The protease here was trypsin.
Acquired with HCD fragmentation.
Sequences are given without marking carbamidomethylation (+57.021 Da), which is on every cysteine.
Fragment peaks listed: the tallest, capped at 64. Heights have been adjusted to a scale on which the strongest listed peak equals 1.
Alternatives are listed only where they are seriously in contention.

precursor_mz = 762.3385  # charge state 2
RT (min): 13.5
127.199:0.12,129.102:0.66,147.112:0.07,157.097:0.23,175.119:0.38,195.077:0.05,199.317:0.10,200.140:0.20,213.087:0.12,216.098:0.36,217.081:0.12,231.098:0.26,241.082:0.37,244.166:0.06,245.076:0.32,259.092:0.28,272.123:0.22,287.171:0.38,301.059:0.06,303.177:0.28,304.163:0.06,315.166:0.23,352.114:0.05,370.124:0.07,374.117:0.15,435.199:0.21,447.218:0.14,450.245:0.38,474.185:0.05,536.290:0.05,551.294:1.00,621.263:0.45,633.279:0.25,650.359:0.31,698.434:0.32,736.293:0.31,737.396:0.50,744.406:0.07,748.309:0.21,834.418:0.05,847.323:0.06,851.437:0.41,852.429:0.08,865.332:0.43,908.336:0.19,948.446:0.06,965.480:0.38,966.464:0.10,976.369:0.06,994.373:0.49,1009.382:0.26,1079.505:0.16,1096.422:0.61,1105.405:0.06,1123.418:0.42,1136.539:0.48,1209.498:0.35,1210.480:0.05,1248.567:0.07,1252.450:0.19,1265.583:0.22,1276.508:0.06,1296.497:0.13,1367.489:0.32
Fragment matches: {"y1": 175.119, "a2": 231.098, "b2-H2O": 241.082, "b2": 259.092, "y2": 303.177, "b3-H2O": 370.124, "y3": 450.245, "y4": 551.294, "y5": 650.359, "y6": 737.396, "y7-NH3": 834.418, "y7": 851.437, "y8-NH3": 948.446, "y8": 965.480, "y9": 1079.505, "y10": 1136.539, "y11-NH3": 1248.567, "y11": 1265.583}
Shortlist:
- EEEGNNNSVTFQR (prob. 99%)
Modified residues: none
Chemical formula: C61H94N20O26
Precursor mass error: -1.6 ppm
Share of listed intensity explained: 37%
Order not fixed by the main ion series: none